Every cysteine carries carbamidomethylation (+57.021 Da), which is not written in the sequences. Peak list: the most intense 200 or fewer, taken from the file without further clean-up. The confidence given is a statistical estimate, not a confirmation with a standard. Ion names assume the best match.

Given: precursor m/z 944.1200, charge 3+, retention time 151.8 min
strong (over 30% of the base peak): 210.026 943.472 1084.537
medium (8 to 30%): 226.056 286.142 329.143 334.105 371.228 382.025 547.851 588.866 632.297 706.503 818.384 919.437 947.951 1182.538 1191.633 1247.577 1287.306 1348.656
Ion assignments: y6 = 632.30, y7 = 818.38, y8 = 919.44, b3 = 286.14, b10 = 1084.54, b17-NH3²⁺ = 947.95, internal IEK = 371.23
Best hit: LGDLIEKADEILDDQENTWNGANEK
Est. probability: 60%
Precursor neutral mass: 2829.338 Da

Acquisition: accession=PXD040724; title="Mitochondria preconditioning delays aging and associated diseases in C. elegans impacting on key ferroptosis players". The sample analysed here came from Caenorhabditis elegans. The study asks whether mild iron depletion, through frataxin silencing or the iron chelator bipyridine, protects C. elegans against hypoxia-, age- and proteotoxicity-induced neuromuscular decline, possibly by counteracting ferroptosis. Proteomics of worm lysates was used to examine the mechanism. Recorded for this sample: material: whole worms; extract: tryptic digest of worm lysate. Digested with trypsin. The peptides were measured on Q Exactive.